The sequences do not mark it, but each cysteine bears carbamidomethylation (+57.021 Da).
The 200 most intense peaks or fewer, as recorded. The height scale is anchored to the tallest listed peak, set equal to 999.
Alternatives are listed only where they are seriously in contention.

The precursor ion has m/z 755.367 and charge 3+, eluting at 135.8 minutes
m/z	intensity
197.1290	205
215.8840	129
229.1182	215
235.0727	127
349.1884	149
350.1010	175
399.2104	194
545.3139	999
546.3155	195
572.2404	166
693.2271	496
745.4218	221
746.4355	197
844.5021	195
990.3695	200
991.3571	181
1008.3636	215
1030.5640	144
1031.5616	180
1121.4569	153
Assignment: M[Oxidation]SDPDMIDSIIDAVSIPVMAK [0.95]
PTMs: oxidation on M1 | Matched intensity: 85% | Backbone bonds with an ion: 10 of 20 | Measured neutral mass: 2263.079 Da
Peak identities:
197.1290: int. PV
229.1182: int. ID
235.0727: b2
349.1884: y3
350.1010: b3
545.3139: y5
546.3155: y5 isotope
572.2404: int. PDMID
693.2271: b6
745.4218: y7
844.5021: y8
990.3695: b9-H2O
1008.3636: b9
1030.5640: y10
1031.5616: y10 isotope
1121.4569: b10

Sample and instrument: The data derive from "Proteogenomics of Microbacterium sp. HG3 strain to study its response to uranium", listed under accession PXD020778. The biological material was derived from Microbacterium sp. Experimental condition: strain: HG3. For digestion, trypsin was used. Note that the instrument was Q Exactive HF.